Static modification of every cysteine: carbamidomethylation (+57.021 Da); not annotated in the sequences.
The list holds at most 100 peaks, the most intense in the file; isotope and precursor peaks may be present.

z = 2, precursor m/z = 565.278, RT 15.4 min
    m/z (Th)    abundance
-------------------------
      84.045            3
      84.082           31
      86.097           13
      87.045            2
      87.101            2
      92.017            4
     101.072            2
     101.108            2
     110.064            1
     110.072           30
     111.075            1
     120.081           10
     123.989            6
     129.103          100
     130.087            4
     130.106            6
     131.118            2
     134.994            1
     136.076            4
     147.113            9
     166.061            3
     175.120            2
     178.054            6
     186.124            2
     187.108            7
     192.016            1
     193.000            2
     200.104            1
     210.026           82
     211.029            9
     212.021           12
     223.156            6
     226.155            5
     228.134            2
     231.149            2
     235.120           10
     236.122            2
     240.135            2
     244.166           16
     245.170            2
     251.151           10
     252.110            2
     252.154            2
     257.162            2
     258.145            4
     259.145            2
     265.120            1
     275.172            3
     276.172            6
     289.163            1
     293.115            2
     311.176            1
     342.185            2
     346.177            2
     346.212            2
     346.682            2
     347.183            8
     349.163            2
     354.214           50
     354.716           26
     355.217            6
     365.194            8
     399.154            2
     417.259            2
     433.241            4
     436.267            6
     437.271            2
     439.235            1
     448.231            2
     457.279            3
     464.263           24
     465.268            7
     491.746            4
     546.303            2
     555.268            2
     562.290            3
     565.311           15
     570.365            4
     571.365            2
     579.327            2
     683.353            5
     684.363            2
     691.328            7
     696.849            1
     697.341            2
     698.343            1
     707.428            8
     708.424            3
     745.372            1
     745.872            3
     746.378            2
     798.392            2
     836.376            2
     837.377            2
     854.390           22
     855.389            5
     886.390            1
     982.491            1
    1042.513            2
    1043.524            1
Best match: FKYEESAQK (0.90)
Mods: none
Molecular formula: C51H76N12O17
Calculated mass: 1128.5451 Da
Backbone bonds with an ion: 8 of 8
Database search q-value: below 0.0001
Organism: Gibberella zeae
Precursor neutral mass: 1128.541 Da
Order not shown by the fragments: none
Ion assignments: 147.113: y1 +K, 275.172: y2 +Q, 346.212: y3 +A, 433.241: y4 +S, 562.290: y5 +E, 691.328: y6 +E, 854.390: y7 +Y, 982.491: y8 +K, 491.746: y8++, 276.172: b2 +FK, 439.235: b3 +Y, 349.163: b5++ +EE, 129.103: y1-H2O, 130.087: y1-NH3, 257.162: y2-H2O, 258.145: y2-NH3, 836.376: y7-H2O, 259.145: b2-NH3, 837.377: b7-H2O, 84.045: Imm-E-H2O, 84.082: Imm-K-NH3, 101.072: Imm-Q, 101.108: Imm-K, 120.081: Imm-F, 136.076: Imm-Y, 130.106: y1-H2O isotope, 855.389: y7 isotope

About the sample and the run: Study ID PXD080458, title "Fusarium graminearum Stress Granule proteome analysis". Sampled organism(s): Fusarium graminearum. Sample details: extract: stress granule-enriched fraction. The protease here was trypsin. The mass spectrometer was Q Exactive.